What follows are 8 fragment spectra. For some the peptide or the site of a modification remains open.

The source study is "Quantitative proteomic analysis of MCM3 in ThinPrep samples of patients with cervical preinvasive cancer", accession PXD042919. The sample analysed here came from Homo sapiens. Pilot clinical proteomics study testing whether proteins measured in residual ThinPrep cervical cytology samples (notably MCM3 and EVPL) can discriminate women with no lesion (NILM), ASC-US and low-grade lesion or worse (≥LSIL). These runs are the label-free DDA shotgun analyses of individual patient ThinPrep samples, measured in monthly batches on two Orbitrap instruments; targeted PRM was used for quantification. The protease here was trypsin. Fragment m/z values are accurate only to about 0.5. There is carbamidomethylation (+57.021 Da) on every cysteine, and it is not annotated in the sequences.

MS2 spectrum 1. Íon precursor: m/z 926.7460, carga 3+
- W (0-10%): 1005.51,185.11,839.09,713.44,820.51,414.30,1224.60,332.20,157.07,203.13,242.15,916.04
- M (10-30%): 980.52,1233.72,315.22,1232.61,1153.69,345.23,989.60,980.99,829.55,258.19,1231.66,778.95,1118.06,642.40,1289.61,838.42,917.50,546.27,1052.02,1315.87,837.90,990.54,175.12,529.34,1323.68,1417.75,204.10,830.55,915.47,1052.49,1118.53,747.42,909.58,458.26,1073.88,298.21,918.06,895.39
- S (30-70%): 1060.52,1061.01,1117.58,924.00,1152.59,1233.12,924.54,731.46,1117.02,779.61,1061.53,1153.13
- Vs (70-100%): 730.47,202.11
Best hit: M[+15.9949]EQKPSKVECGSDPEENSARSPDGK
Match confidence: fairly high, 90%
Precursor error: -2.5 ppm | Intensity explained: 24% | Source protein: Thyroid hormone receptor alpha (THRA, P10827)
Peak identities: 204.10 is y2; 642.40 is y6-NH3; 713.44 is y7-NH3; 730.47 is y7; 731.46 is y7+i; 915.47 is b16-H2O(2+); 918.06 is y17(2+); 924.54 is b16(2+); 1060.52 is y10; 1233.72 is b10

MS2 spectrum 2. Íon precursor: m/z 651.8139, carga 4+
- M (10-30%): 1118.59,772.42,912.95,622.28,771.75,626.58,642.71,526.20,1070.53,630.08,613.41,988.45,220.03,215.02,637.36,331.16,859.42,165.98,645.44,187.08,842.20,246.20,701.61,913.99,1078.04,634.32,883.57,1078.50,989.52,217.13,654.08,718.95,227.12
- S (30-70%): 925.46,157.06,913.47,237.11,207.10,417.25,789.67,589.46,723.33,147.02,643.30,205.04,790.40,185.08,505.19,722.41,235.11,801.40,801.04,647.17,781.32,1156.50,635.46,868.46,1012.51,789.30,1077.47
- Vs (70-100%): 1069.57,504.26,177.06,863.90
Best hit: GFSCGSAIVGGGKRGAFSSVSMSGGAGR
Match confidence: fairly high, 90%
Precursor error: -2.6 ppm | Intensity explained: 30% | Source protein: Keratin, type II cytoskeletal 4 (KRT4, P19013)
Peak identities: 157.06 is y1-H2O; 177.06 is a2; 187.08 is b2-H2O; 205.04 is b2; 417.25 is y5; 504.26 is y6; 505.19 is y6+i; 635.46 is y7; 722.41 is y8; 771.75 is y25(3+); 801.04 is y26(3+); 863.90 is y19(2+); 883.57 is b19-H2O(2+); 912.95 is y20(2+); 1077.47 is y24(2+)

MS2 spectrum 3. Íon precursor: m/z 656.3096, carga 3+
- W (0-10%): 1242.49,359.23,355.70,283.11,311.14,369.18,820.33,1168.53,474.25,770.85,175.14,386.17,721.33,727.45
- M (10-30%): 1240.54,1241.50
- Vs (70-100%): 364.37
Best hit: FYVVACDNRDPRDSPR
Match confidence: fairly high, 90%
Precursor error: -2.3 ppm | Intensity explained: 90% | Source protein: Eosinophil cationic protein (RNASE3, P12724)
Peak identities: 175.14 is y1; 283.11 is a2; 311.14 is b2; 359.23 is y3; 364.37 is y6(2+); 474.25 is y4; 727.45 is y6; 1240.54 is b10; 1241.50 is b10+i

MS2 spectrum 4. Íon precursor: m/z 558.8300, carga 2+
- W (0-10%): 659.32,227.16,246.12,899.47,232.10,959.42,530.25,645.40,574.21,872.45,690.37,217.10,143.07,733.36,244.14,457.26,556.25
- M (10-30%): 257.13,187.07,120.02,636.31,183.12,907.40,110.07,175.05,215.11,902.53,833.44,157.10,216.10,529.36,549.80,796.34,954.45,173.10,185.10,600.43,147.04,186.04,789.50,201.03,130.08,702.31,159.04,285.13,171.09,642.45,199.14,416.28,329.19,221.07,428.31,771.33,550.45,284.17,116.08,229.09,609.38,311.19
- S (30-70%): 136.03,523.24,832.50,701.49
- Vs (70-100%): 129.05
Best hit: KQAM[+15.9949]LLLQR
Match confidence: fairly high, 90%
Precursor error: -2.7 ppm | Intensity explained: 21% | Source protein: Centrosomal protein of 131 kDa (CEP131, Q9UPN4)
Peak identities: 157.10 is y1-H2O; 175.05 is y1; 229.09 is a2; 257.13 is b2; 285.13 is y2-H2O; 311.19 is b3-NH3; 416.28 is y3; 457.26 is b4-H2O; 529.36 is y4; 549.80 is precursor-H2O(2+); 642.45 is y5; 701.49 is b6; 702.31 is b6+i; 789.50 is y6

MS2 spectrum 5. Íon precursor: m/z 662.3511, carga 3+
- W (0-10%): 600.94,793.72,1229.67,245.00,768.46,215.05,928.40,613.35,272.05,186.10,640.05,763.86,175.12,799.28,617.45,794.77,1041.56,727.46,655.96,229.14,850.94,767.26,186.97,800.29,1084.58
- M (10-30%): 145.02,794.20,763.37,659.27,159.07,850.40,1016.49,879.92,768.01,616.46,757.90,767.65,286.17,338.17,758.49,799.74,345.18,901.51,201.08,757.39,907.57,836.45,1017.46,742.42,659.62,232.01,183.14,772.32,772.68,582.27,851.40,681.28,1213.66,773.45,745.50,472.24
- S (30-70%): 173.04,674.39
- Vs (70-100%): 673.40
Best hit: SDLLKAGGGAGGSGGSGPSAILR
Match confidence: medium, 75%
Peak identities: 175.12 is y1; 472.24 is y4; 742.42 is b8; 757.39 is b19(2+); 799.28 is b9

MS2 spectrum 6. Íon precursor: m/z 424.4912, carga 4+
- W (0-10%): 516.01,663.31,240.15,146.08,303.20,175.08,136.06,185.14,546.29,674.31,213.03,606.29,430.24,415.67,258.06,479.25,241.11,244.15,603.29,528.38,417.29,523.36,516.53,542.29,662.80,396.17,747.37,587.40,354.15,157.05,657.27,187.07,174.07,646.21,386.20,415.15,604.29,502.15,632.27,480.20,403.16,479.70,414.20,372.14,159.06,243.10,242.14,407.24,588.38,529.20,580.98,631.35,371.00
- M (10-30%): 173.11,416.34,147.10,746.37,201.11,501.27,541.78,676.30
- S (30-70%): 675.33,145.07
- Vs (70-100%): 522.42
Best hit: IQELEKRPPTVQEK
Match confidence: fairly high, 90%
Precursor error: -0.3 ppm | Intensity explained: 6% | Source protein: Envoplakin (EVPL, Q92817)
Peak identities: 147.10 is y1; 541.78 is y9(2+); 663.31 is y11(2+)

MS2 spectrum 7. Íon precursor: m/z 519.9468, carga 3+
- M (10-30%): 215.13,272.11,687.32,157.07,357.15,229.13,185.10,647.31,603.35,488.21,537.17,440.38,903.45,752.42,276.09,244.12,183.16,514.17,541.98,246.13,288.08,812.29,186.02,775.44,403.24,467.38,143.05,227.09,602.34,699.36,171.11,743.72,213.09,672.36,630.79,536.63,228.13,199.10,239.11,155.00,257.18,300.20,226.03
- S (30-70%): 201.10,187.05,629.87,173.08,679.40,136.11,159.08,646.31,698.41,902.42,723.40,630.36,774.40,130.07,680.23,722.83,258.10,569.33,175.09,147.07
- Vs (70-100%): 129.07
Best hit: LSVGEAVQKGWMPR
Match confidence: fairly high, 90%
Precursor error: +3.4 ppm | Intensity explained: 37% | Source protein: Envoplakin (EVPL, Q92817)
Peak identities: 157.07 is y1-H2O; 159.08 is immonium W; 173.08 is a2; 175.09 is y1; 201.10 is b2; 272.11 is y2; 300.20 is b3; 357.15 is b4; 403.24 is y3; 514.17 is precursor-H2O(3+); 569.33 is b11-H2O(2+); 629.87 is y11(2+); 646.31 is y5; 679.40 is y12(2+); 722.83 is y13(2+); 774.40 is y6; 775.44 is y6+i; 902.42 is y7; 903.45 is y7+i

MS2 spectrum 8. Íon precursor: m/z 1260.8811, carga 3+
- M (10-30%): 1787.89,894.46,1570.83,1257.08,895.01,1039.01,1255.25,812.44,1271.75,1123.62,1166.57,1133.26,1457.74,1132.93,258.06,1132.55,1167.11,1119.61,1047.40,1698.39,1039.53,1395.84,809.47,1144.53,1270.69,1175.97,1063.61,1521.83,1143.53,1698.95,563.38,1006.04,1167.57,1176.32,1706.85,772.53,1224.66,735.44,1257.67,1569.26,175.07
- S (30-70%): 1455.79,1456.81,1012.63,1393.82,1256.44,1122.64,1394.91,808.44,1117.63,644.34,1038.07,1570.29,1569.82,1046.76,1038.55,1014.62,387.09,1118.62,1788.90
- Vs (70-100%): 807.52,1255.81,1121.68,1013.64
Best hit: CPEPCPPPKCPEPCPPPKCPQPCPPQQCQQK
Match confidence: fairly high, 90%
Precursor error: -1.4 ppm | Intensity explained: 25%
Peak identities: 258.06 is b2; 387.09 is b3; 563.38 is y4; 644.34 is b5; 1013.64 is y8; 1014.62 is y8+i; 1038.07 is y17(2+); 1046.76 is y26(3+); 1063.61 is b9 or b18(2+); 1132.55 is y28(3+); 1143.53 is b19(2+); 1166.57 is y19(2+); 1255.25 is precursor-H2O(3+); 1256.44 is b21(2+); 1270.69 is y10; 1569.26 is y26(2+); 1706.85 is b14